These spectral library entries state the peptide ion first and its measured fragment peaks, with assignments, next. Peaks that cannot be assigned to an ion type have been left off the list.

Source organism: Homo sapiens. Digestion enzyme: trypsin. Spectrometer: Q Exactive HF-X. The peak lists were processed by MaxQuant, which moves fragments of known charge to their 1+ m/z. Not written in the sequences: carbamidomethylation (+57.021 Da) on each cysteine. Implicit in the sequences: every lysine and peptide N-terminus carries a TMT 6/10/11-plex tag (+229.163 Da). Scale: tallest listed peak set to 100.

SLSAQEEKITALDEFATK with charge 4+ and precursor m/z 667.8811
101.0711(12) "imm Q"
102.0551(13) "imm E"
120.0810(100) "imm F"
230.1708(81) "cleaved tag"
245.0773(11) "int DE"
376.2766(61) "y1"
430.2875(11) "b2"
477.3244(83) "y2"
487.3094(13) "int EK"
499.3089(10) "b3-H2O"
517.3196(25) "b3"
530.3513(21) "y3-H2O"
548.3619(62) "y3"
570.3456(14) "b4-H2O"
588.3568(27) "b4"
677.4197(9) "y4-H2O"
695.4310(15) "y4"
716.4157(19) "b5"
845.4574(9) "b6"
1303.7642(14) "a8"
1331.7605(80) "b8"
1416.8501(12) "a9"
1444.8453(33) "b9"
1527.8820(14) "b10-H2O"
1545.8937(39) "b10"
1588.9332(9) "a11"
1598.9185(10) "b11-H2O"
1616.9312(41) "b11"
1730.0190(12) "b12"
1845.0414(65) "b13"
1974.0847(25) "b14"
Posterior probability: 0.99

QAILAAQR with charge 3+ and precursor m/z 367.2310
101.0711(6) "imm Q"
112.0870(3) "imm R-NH3"
115.0867(5) "int AA-CO"
143.0819(3) "int AA"
157.1338(6) "int AI-CO"
158.0928(6) "y1-NH3"
175.1193(28) "y1"
185.1288(5) "int AI"
200.1034(6) "int AQ"
230.1707(43) "cleaved tag"
286.1516(11) "y2-NH3"
303.1781(7) "y2"
330.2345(11) "a1"
357.1888(4) "y3-NH3"
358.2295(71) "b1"
374.2154(24) "y3"
401.2716(19) "a2"
428.2261(3) "y4-NH3"
429.2668(100) "b2"
445.2526(48) "y4"
514.3558(15) "a3"
542.3508(28) "b3"
558.3370(30) "y5"
655.4354(5) "b4"
Posterior probability: 0.99

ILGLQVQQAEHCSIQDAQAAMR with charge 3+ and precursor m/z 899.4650
101.0713(35) "imm Q"
110.0716(89) "imm H"
175.1197(37) "y1"
228.1353(13) "int QV"
230.1712(73) "cleaved tag"
257.1255(8) "int QQ"
267.1106(11) "int EH"
298.0978(16) "int HC"
315.2607(24) "a1"
343.2556(40) "b1"
377.1982(8) "y3"
448.2352(12) "y4"
456.3400(23) "b2"
513.3618(44) "b3"
598.4512(11) "a4"
626.4464(60) "b4"
647.3320(65) "y6"
726.5104(9) "a5"
754.5059(100) "b5"
762.3594(16) "y7"
853.5743(48) "b6"
890.4187(24) "y8"
981.6339(26) "b7"
1003.5030(16) "y9"
1090.5355(44) "y10"
1109.6923(18) "b8"
1180.7301(17) "b9"
1250.5659(47) "y11"
1309.7731(18) "b10"
1387.6252(36) "y12"
1446.8350(10) "b11"
1516.6667(11) "y13"
1587.7021(11) "y14"
Posterior probability: 0.99

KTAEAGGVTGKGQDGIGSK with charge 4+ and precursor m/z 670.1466
230.1709(19) "cleaved tag"
376.2765(4) "y1"
500.3038(4) "b6-NH3²⁺"
520.3304(11) "y3"
688.4771(3) "b2"
690.4364(15) "y5"
731.5197(4) "a3"
759.5145(5) "b3"
860.5620(5) "a4"
888.5574(14) "b4"
959.5945(4) "b5"
990.5442(4) "y8"
1016.6159(4) "b6"
1073.6383(12) "b7"
1144.7111(4) "a8"
1172.7076(6) "b8"
1273.7534(3) "b9"
1505.8719(5) "y11"
1688.0347(4) "b11"
1718.9883(5) "y14"
1790.0210(5) "y15"
1988.1436(21) "b14"
2045.1639(7) "b15"
2677.5725(100) "parent"
Posterior probability: 0.99

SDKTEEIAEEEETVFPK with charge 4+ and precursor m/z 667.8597
102.0552(23) "imm E"
120.0811(38) "imm F"
201.0875(4) "int AE"
213.0876(9) "int TE-H2O"
230.1709(39) "cleaved tag"
231.0983(4) "int TE"
237.1686(25) "y2²⁺"
241.0825(13) "int EE-H2O"
259.0934(9) "int EE"
376.2768(46) "y1"
432.2302(7) "b2"
473.3299(100) "y2"
620.3988(31) "y3"
1019.5804(12) "b5"
1120.6282(8) "a6"
1148.6235(57) "b6"
1233.7123(10) "a7"
1261.7079(45) "b7"
1332.7465(54) "b8"
1433.7926(6) "a9"
1461.7885(58) "b9"
1562.8365(6) "a10"
1572.8176(3) "b10-H2O"
1590.8313(49) "b10"
1691.8795(5) "a11"
1719.8744(33) "b11"
1848.9174(16) "b12"
1931.9552(19) "b13-H2O"
Posterior probability: 0.99

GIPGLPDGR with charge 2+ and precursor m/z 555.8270
112.0871(6) "imm R-NH3"
155.0818(6) "int PG"
158.0928(13) "y1-NH3"
175.1194(26) "y1"
213.0875(8) "int PD"
215.1144(8) "y2-NH3"
230.1709(79) "cleaved tag"
232.1411(100) "y2"
259.1975(6) "a1"
268.1663(9) "int IPG"
287.1924(41) "b1"
372.2817(37) "a2"
400.2765(36) "b2"
427.1944(12) "y4-NH3"
444.2217(6) "y4"
639.4405(15) "a5"
667.4352(13) "b5"
711.3796(21) "y7"
879.5153(6) "b7"
Posterior probability: 0.98